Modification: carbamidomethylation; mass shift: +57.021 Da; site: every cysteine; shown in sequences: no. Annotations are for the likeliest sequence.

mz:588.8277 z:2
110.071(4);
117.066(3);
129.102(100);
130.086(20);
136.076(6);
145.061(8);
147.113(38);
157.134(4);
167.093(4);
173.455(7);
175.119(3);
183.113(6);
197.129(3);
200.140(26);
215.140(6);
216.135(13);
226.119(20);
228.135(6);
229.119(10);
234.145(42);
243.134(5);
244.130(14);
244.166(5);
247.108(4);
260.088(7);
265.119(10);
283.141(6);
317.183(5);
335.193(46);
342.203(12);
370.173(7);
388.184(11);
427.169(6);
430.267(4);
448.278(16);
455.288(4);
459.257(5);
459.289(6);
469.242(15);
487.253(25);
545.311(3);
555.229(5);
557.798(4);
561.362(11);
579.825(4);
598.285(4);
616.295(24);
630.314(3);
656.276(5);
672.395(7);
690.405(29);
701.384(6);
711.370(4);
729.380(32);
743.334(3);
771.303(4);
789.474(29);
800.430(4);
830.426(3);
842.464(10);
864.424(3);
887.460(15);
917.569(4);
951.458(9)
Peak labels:
147.113,y1 +K
234.145,y2 +S
335.193,y3 +T
448.278,y4 +I
561.362,y5 +I
690.405,y6 +E
789.474,y7 +V
917.569,y8 +K
459.289,y8(2+)
545.311,y10(2+) +GD
145.061,b2 +SG
260.088,b3 +D
388.184,b4 +K
487.253,b5 +V
244.130,b5(2+)
616.295,b6 +E
729.380,b7 +I
842.464,b8 +I
129.102,y1-H2O
130.086,y1-NH3
216.135,y2-H2O
317.183,y3-H2O
430.267,y4-H2O
672.395,y6-H2O
370.173,b4-H2O
469.242,b5-H2O
598.285,b6-H2O
711.370,b7-H2O
117.066,a2
459.257,a5
701.384,a7
579.825,parent-H2O(2+)
197.129,int IT-H2O
215.140,int IT
229.119,int VE
243.134,int EI
342.203,int VEI
455.288,int VEII
Proposed peptide: SGDKVEIITSK
P(correct): 0.99
Chemical formula: C50H89N13O19
Mass error: +0.9 ppm
Matched intensity: 77%
Organism: Fusobacterium nucleatum
Measured neutral mass: 1175.641 Da
Residues whose order the peaks leave open: none

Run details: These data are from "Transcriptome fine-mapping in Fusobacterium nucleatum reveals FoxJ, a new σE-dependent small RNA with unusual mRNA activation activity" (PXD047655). The sample under study is from Fusobacterium nucleatum subsp. nucleatum ATCC 23726. Sample conditions: strain: ATCC 23726; material: cells; genome: NZ_CP028109.1. Protein cleavage by trypsin. Fragmentation was carried out by HCD, with Orbitrap Fusion as the instrument.